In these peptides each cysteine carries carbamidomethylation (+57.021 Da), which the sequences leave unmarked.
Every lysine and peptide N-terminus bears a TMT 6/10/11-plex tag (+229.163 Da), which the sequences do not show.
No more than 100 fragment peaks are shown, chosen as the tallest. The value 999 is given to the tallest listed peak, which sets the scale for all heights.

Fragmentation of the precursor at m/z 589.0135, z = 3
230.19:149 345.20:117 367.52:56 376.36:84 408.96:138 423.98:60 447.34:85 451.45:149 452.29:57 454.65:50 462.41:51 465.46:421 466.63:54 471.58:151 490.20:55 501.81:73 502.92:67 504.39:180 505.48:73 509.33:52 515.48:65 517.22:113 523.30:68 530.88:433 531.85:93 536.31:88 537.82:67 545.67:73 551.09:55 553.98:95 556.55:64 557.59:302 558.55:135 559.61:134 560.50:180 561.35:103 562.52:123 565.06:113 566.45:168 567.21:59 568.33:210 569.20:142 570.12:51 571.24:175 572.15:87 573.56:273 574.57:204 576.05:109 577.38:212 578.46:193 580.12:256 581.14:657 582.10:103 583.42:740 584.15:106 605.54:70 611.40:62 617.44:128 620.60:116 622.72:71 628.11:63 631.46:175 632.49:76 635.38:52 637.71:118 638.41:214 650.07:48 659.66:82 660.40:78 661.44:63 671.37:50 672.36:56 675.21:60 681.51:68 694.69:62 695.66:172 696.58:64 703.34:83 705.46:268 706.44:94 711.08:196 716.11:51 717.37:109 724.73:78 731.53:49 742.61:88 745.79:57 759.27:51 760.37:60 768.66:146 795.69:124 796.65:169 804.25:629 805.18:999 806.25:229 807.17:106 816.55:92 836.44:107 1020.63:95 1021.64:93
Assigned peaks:
376.36	y1 +K
447.34	y2 +A
504.39	y3 +G
705.46	y5 +NS
836.44	y6 +M
711.08	y9 2+ +KNL
345.20	b1 +D
816.55	b3 +KN
408.96	b3 2+
465.46	b4 2+ +L
530.88	b5 2+ +M
631.46	b7 2+ +NS
695.66	b9 2+ +GA
583.42	prec-H2O 3+
505.48	y3 M+1
706.44	y5 M+1
Peptide candidates:
1. DKNLMNSGAK - 0.99
Calculated monoisotopic mass: 1764.0172 Da | Precursor mass error: +0.8 ppm | Cleavages seen: 7 of 9 | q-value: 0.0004 | Taxon: Homo sapiens

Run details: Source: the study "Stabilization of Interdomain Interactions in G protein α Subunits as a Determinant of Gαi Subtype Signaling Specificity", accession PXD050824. The sample comes from Homo sapiens. The digest was prepared with trypsin. Spectra were recorded on Orbitrap Fusion using CID fragmentation. Expect fragment mass errors of up to 0.5 m/z.